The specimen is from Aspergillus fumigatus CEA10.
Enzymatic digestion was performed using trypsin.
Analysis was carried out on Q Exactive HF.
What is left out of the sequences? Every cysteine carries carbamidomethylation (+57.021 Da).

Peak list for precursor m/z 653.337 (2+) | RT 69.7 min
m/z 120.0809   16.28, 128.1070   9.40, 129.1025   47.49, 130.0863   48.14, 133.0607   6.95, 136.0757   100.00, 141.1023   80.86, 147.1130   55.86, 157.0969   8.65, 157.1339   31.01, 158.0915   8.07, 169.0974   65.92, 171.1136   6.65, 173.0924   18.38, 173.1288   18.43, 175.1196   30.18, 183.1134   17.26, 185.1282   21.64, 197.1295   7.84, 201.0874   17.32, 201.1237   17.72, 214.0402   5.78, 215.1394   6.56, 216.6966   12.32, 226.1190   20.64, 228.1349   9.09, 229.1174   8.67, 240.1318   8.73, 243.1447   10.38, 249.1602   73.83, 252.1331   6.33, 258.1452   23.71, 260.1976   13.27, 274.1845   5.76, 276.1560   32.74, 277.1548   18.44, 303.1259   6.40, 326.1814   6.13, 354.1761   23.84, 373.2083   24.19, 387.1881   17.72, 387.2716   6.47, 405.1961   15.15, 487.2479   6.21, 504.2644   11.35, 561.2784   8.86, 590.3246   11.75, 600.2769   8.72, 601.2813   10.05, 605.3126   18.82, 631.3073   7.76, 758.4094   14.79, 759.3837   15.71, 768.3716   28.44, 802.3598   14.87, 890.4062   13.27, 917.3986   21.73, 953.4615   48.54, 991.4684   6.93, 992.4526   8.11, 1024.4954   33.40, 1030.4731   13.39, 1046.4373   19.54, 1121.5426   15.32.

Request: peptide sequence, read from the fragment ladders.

Precursor neutral mass is 1304.659 Da (m/z 653.337, charge state 2+).

y series (read from the C-terminus; start 19.018, water plus a proton):
y1 147.1130: +128.0952 = K
y2 276.1560: +129.0430 = E
y3 405.1961: +129.0401 = E
y4 504.2644: +99.0683 = V
y5 605.3126: +101.0482 = T
y6 768.3716: +163.0590 = Y
y8 953.4615: +185.0899 = a gap consistent with A + N, or G + Q
y9 1024.4954: +71.0339 = A
y10 1121.5426: +97.0472 = P
Going from the last y ion to the whole peptide (MH+): 184.12 = a gap consistent with A + L/I

These singly charged ions give only part of the sequence: (184.12 Da)PA(185.0899 Da)YTVEEK.

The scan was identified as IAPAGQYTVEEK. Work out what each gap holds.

The gap of 184.12 is IA, calculated 184.121.
The gap of 185.0899 is GQ, calculated 185.080.
Whole peptide: calculated 1304.661 Da, measured 1304.659.

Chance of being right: 0.99
What each peak is: 147.1130 is y1; 276.1560 is y2; 405.1961 is y3; 504.2644 is y4; 605.3126 is y5; 768.3716 is y6; 953.4615 is y8; 1024.4954 is y9; 1121.5426 is y10; 561.2784 is y10++; 185.1282 is b2; 129.1025 is y1-H2O; 130.0863 is y1-NH3; 258.1452 is y2-H2O; 387.1881 is y3-H2O; 487.2479 is y4-NH3; 157.1339 is a2; 226.1190 is internal PAG; 240.1318 is internal APA; 354.1761 is internal PAGQ; 136.0757 is imm Y